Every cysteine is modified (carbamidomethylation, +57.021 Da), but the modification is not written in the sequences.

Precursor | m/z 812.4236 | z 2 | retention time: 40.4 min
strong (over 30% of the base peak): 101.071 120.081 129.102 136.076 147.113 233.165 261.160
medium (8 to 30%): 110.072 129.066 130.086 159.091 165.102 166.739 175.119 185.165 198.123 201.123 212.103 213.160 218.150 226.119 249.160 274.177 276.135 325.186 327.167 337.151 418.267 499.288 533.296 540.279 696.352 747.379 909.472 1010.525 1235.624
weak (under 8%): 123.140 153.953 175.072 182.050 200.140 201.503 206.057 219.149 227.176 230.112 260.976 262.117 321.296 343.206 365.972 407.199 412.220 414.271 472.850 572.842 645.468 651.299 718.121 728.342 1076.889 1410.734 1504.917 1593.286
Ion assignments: 147.113 is y1 +K, 218.150 is y2 +A, 418.267 is y4 +SL, 533.296 is y5 +D, 696.352 is y6 +Y, 909.472 is y8 +NV, 1010.525 is y9 +T, 1235.624 is y11 +PQ, 261.160 is b2 +LF, 129.102 is y1-H2O, 130.086 is y1-NH3, 200.140 is y2-H2O, 201.123 is y2-NH3, 747.379 is y13-NH3++, 233.165 is a2, 327.167 is PQT internal, 540.279 is PQTNV internal, 101.071 is immonium Q, 120.081 is immonium F, 136.076 is immonium Y
Possible peptides:
1. LFQPQTNVYDSLAK (firm, 99%)
Monoisotopic mass: 1622.8304 Da | Precursor error: +1.4 ppm | Cleavages seen: 9 of 13 | Taxon: Homo sapiens | Measured neutral mass: 1622.833 Da

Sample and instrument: The analysed material came from Homo sapiens. The sample: clinical group: histologically normal; time: adult; material: B cells; extract: basic reversed-phase peptide fractionation; method: basic reversed-phase fractionation, LTQ Orbitrap Velos; fraction: 12. Fragmentation type: HCD.